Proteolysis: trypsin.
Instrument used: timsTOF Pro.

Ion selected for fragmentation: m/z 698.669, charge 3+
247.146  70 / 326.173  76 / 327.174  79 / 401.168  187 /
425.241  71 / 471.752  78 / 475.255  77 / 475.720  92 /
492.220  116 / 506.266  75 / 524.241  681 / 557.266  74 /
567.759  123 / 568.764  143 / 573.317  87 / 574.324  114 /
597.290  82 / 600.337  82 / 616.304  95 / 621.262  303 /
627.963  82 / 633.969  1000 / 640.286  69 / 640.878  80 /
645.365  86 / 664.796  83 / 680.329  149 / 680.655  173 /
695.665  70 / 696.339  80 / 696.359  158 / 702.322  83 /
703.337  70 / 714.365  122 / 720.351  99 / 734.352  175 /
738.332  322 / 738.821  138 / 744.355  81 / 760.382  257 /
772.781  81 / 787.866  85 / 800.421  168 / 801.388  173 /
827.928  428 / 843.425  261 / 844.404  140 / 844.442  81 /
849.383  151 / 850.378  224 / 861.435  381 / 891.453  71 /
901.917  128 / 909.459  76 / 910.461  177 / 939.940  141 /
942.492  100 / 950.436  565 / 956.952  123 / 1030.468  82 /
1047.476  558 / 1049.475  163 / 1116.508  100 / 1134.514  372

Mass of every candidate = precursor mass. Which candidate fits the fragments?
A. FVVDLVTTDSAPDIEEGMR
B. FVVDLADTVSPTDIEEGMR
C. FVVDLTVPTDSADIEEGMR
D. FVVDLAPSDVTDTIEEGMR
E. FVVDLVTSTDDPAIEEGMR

FVVDLADTVSPTDIEEGMR, labeled B. Tally of matched b and y ions: 6 for A, 15 for B, 6 for C, 8 for D and 5 for E.

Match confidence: high, 90%
Fragment matches: 524.24 is y9++; 950.44 is y8+; 1047.48 is y9+; 861.44 is b8+; 1134.51 is y10+; 621.26 is y5+; 843.43 is b8-H2O+; 760.38 is b7+; 401.17 is internal-SPTD; 734.35 is y6+; 849.38 is y7+; 567.76 is y10++; 492.22 is y4+; 574.32 is b5+; 942.49 is b9-H2O+; 1116.51 is y10-H2O+; 475.72 is y8++; 645.37 is b6+; 1030.47 is y9-NH3+; 247.15 is b2+